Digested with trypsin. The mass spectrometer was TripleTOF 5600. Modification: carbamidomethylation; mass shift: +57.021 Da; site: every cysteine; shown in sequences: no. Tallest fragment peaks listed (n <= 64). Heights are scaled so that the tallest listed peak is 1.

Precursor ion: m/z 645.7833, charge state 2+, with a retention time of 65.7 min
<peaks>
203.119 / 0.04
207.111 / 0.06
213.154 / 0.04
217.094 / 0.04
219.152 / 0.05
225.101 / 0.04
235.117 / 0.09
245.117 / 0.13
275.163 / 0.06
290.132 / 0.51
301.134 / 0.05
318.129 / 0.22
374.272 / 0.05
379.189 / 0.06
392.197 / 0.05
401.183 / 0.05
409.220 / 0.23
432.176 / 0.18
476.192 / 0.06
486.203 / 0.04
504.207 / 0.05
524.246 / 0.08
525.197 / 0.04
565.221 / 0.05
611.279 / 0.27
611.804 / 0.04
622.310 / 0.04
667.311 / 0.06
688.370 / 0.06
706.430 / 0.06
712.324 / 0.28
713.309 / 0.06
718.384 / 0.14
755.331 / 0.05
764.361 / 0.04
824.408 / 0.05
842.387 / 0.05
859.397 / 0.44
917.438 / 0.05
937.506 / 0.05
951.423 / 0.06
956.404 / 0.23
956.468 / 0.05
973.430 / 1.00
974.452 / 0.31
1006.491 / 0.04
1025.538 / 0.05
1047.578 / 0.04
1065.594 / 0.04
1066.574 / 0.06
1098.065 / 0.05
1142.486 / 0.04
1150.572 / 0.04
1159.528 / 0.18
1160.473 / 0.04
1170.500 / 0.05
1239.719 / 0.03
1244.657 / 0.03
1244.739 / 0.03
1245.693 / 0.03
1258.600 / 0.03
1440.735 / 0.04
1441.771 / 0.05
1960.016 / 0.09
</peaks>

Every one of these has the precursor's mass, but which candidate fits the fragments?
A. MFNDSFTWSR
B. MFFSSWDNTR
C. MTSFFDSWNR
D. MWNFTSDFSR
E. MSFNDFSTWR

Candidate D. b and y ions matched: 2 for A, 1 for B, 1 for C, 9 for D and 1 for E.

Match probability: 99%
Peak labels: [(409.220, "y3"), (524.246, "y4"), (611.279, "y5"), (712.324, "y6"), (859.397, "y7"), (973.430, "y8"), (1159.528, "y9"), (318.129, "b2"), (432.176, "b3"), (392.197, "y3-NH3"), (956.404, "y8-NH3"), (1142.486, "y9-NH3"), (290.132, "a2")]